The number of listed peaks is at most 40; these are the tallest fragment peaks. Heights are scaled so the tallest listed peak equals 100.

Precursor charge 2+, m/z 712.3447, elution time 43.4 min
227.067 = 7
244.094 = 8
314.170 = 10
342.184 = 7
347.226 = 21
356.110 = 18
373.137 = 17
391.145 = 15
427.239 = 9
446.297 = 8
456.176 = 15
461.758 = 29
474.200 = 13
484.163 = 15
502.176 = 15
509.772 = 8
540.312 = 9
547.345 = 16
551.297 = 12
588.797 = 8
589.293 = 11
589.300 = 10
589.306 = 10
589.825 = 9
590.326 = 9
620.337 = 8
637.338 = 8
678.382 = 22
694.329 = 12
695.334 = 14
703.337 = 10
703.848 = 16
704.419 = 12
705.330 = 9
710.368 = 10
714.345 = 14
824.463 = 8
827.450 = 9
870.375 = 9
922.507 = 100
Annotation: {"347.23": "y3", "446.30": "y4", "547.35": "y5", "678.38": "y6", "922.51": "y8", "461.76": "y8^2", "502.18": "b4", "356.11": "b3-18", "484.16": "b4-18", "703.34": "precursor-18^2", "244.09": "internal DQ", "373.14": "internal EDQ"}
Possible identities: {"EEDQPFMTVSLK": 0.90}
PTMs: none; Calculated mass: 1422.6701 Da; Precursor error: +3.3 ppm; Cleavages seen: 5 of 11; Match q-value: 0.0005; Neutral mass: 1422.675 Da; Order not shown by the fragments: E1-Q4, P5-F6, S10-K12

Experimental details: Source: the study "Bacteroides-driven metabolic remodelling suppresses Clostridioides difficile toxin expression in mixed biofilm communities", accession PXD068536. Species sampled: Phocaeicola dorei CL02T00C15. Experimental condition: strain: CL02T00C15; medium: SAB+ broth. Proteolysis was carried out with trypsin. The experiment used timsTOF Pro as its mass spectrometer.